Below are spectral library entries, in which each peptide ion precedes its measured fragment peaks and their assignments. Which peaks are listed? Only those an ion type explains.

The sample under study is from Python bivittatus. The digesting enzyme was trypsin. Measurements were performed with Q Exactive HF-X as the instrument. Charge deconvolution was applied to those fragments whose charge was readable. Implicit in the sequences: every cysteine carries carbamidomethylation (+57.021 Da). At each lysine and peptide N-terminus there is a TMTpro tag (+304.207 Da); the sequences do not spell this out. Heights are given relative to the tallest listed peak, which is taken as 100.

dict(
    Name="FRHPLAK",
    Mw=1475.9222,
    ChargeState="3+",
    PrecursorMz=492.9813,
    mz=[1476.9282, 1026.6143, 998.6206, 955.5787, 938.5513, 927.5842, 869.5508, 842.4960, 745.4427, 732.4938, 728.4162, 717.4476, 635.4414, 608.3832, 591.3565, 522.3569, 452.2825, 451.3196, 424.2872, 419.2393, 373.2247, 305.2141, 282.1834, 120.0810, 112.0872, 110.0716],
    intensity=[100, 16, 8, 20, 9, 21, 6, 4, 8, 63, 55, 6, 25, 51, 18, 56, 14, 34, 5, 3, 8, 24, 4, 7, 4, 69],
    ann=["prec", "b6", "a6", "b5", "b5-NH3", "a5", "y5", "b4", "b3", "y4", "b3-NH3", "a3", "y3", "b2", "b2-NH3", "y2", "b1", "y1", "a1", "internal HPLA", "b3^2", "whole tag", "internal PLA", "F immonium", "R-NH3 immonium", "H immonium"]
)
Estimated confidence: very high

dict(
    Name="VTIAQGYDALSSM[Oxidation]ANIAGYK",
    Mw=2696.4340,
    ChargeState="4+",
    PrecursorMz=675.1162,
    mz=[1423.7740, 1405.7617, 1336.7434, 1223.6600, 1152.6223, 1134.6112, 1040.6068, 1037.5963, 969.5696, 874.5319, 857.5049, 855.5273, 817.5110, 789.5158, 742.4425, 689.4520, 671.4055, 618.4150, 614.3838, 600.4041, 590.4201, 505.3307, 487.3208, 464.1781, 451.3202, 420.1550, 407.1561, 404.2831, 393.1442, 376.2880, 350.1348, 336.1192, 333.1225, 322.1067, 306.1117, 305.2145, 279.0978, 257.1245, 235.0747, 221.0921, 219.0799, 201.1233, 200.1031, 193.0973, 187.0713, 186.0873, 185.1284, 158.0924, 157.1336, 136.0758],
    intensity=[5, 2, 10, 18, 14, 4, 4, 9, 7, 66, 7, 9, 41, 3, 76, 94, 100, 95, 37, 22, 8, 51, 12, 9, 88, 4, 4, 24, 5, 4, 5, 12, 7, 4, 3, 16, 5, 5, 6, 6, 5, 4, 17, 17, 3, 8, 4, 3, 3, 83],
    ann=["b11", "b11-H2O", "b10", "b9", "b8", "b8-H2O", "y7", "b7", "y6", "b6", "b6-NH3", "y5", "b5", "a5", "y4", "b4", "y3", "b3", "y2", "b3-H2O", "a3", "b2", "b2-H2O", "internal QGYD", "y1", "internal SM[Oxidation]AN", "internal GYDA", "b1", "internal SSM[Oxidation]A", "a1", "internal YDA", "internal GYD", "internal M[Oxidation]AN", "internal SSM[Oxidation]", "internal SM[Oxidation]A", "whole tag", "internal YD", "internal AQG", "internal SM[Oxidation]", "internal GY", "internal M[Oxidation]A", "internal LS", "internal AQ", "internal GY-CO", "internal DA", "internal QG", "internal IA", "internal QG-CO", "internal IA-CO", "Y immonium"]
)
Estimated confidence: very high

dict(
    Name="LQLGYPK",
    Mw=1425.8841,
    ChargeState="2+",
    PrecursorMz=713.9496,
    mz=[1426.8894, 1009.6003, 992.5748, 879.5283, 851.5309, 768.4572, 716.4623, 711.4360, 659.4409, 631.4459, 548.3727, 546.3572, 530.3628, 518.3619, 451.3197, 418.2983, 390.3034, 305.2141, 299.1713, 242.1499, 136.0756],
    intensity=[45, 6, 7, 44, 21, 20, 29, 10, 18, 5, 100, 35, 1, 4, 16, 36, 15, 19, 2, 2, 4],
    ann=["prec", "y6", "y6-NH3", "b5", "a5", "y4", "b4", "y3", "b3", "a3", "y2", "b2", "y2-H2O", "a2", "y1", "b1", "a1", "whole tag", "internal QLG", "internal QL", "Y immonium"]
)
Estimated confidence: very high